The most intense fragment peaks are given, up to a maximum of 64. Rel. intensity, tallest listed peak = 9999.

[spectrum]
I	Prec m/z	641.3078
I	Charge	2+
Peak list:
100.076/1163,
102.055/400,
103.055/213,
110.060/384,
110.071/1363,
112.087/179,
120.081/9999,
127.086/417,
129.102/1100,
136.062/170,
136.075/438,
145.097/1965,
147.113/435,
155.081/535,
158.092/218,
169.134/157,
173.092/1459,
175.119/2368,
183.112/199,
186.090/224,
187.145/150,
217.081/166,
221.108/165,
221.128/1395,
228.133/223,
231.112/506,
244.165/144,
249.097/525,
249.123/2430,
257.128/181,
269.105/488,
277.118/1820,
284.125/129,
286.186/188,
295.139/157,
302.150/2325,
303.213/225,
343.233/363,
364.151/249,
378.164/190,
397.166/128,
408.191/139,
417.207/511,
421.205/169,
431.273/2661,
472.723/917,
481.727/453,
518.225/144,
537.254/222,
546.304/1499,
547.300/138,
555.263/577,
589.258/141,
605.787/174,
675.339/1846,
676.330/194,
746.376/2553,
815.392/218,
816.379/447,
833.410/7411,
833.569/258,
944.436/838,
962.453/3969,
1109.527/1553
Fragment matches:
- imm(F), 120.081
- y7, 833.410
- y8, 962.453
- y3, 431.273
- y6, 746.376
- int. TF, 249.123
- y1, 175.119
- b3-H2O, 302.150
- a2, 145.097
- y5, 675.339
- int. FE, 277.118
- y9, 1109.527
- y4, 546.304
- b2, 173.092
- int. TF-CO, 221.128
- y8-H2O^2, 472.723
- y8-H2O, 944.436
- y9^2, 555.263
- b2-H2O, 155.081
- y7^2, 417.207
- int. TF-H2O, 231.112
- y8^2, 481.727
- y7-NH3, 816.379
- imm(E), 102.055
- int. FES, 364.151
- y2, 303.213
- y7-H2O, 815.392
- y1-NH3, 158.092
- int. TFE, 378.164
- y2-NH3, 286.186
- imm(R-NH3), 112.087
- y10^2, 605.787
- int. ES, 217.081
- b5-H2O, 518.225
- b6-H2O, 589.258
Sequences that fit: {"ATFESAEDQKR": 0.99}
Formula: C53H84N16O21
Share of listed intensity explained: 84%
Order not fixed by the main ion series: none

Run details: The sample was prepared from Neurospora crassa. Recorded for this sample: strain: FGSC 2489; genotype: wild type; medium: Vogel's salts, pre-grown on 2% sucrose; treatment: glucomannodextrins; dose: 2 mM; time: 2 minute. Cleavage enzyme: trypsin. Instrument | Q Exactive.